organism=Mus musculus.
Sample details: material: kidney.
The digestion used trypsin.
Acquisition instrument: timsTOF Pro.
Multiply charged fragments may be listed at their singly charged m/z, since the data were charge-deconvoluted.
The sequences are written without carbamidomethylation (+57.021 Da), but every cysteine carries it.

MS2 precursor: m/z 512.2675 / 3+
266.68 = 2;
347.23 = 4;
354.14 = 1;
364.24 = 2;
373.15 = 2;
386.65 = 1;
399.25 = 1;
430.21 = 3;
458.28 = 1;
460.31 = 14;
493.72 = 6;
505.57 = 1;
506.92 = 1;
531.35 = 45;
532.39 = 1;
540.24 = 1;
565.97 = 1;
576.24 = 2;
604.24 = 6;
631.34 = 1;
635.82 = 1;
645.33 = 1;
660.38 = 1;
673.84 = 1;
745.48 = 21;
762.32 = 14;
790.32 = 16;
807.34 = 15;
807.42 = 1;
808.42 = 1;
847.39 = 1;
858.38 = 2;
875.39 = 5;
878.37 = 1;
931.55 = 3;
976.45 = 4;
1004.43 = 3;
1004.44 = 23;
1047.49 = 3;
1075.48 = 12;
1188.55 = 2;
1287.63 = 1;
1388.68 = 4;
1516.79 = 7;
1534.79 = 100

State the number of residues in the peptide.
12 residues in total.

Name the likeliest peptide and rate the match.
STHDYWK[+86.0368]ALVTK (prob. 90%)

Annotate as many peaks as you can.
347.23 y3
354.14 THD internal
386.65 b6-H2O++
460.31 y4
493.72 b7-H2O++
531.35 y5
576.24 a5
604.24 b5
745.48 y6
762.32 a6
790.32 b6
931.55 y7
976.45 a7
1004.44 b7
1047.49 a8
1075.48 b8
1188.55 b9
1287.63 b10
1388.68 b11
1534.79 parent

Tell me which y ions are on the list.
y3, y4, y5, y6 and y7.